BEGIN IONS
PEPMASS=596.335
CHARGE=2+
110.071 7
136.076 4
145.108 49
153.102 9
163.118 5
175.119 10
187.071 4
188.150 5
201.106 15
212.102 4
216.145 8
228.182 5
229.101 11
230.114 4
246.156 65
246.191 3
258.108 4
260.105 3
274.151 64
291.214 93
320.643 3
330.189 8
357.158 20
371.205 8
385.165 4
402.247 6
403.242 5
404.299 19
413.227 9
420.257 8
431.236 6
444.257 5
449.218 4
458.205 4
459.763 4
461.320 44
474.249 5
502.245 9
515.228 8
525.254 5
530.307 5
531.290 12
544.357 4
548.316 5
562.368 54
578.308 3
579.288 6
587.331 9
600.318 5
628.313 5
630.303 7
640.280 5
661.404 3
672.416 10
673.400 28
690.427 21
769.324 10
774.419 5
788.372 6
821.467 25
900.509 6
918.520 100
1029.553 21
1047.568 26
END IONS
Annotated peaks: cleaved tag 145.108 | PM-CO internal 201.106 | QT-H2O internal 212.102 | PM internal 229.101 | QT internal 230.114 | a1 246.156 | MQ internal 260.105 | b1 274.151 | y1 291.214 | PMQ internal 357.158 | b2 371.205 | y2 404.299 | PMQT internal 458.205 | y7²⁺ 459.763 | y3 461.320 | a3 474.249 | b3 502.245 | PMQTG internal 515.228 | y4-H2O 544.357 | y4 562.368 | p-H2O²⁺ 587.331 | PMQTGI internal 628.313 | b4 630.303 | y5-H2O 672.416 | y5-NH3 673.400 | y5 690.427 | b6 788.372 | y6 821.467 | y7-H2O 900.509 | y7 918.520
Best match: [iTRAQ4plex]-EPMQTGIK[iTRAQ4plex] (prob. 0.70); or [iTRAQ4plex]-EPMQTGLK[iTRAQ4plex] (prob. 0.30)
The I/L forms fit the peaks equally well.

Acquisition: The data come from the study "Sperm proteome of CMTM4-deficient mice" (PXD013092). The sample is from Mus musculus. The sample: material: sperm; itraq mix: Cmtm4 knockout and wild type. Protease for the digest: trypsin. Mass spectrometer used: Q Exactive.